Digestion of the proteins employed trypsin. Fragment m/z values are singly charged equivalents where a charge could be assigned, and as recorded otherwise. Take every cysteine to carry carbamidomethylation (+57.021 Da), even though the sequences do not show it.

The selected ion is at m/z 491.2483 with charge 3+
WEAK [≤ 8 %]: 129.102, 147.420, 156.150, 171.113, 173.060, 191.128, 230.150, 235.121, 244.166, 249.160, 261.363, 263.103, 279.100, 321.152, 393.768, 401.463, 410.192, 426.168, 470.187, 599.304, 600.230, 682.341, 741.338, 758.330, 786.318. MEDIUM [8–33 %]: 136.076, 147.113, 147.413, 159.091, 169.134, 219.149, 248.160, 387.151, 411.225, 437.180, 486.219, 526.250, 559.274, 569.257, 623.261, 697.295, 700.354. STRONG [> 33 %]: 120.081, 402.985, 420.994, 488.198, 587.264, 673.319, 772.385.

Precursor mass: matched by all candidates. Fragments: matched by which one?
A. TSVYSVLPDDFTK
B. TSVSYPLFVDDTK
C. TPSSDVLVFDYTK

Option: C; peptide: TPSSDVLVFDYTK.

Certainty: 99%
Ion assignments: imm. F at 120.081, y1-H2O at 129.102, imm. Y at 136.076, y1 at 147.113, a2 at 171.113, y2-H2O at 230.150, y2 at 248.160, internal FD at 263.103, internal DY at 279.100, internal PSSD at 387.151, y3 at 411.225, internal FDY at 426.168, b5-H2O at 470.187, internal PSSDV at 486.219, b5 at 488.198, y4 at 526.250, a6 at 559.274, b6-H2O at 569.257, b6 at 587.264, internal PSSDVL at 599.304, y5 at 673.319, b7-H2O at 682.341, b7 at 700.354, y6 at 772.385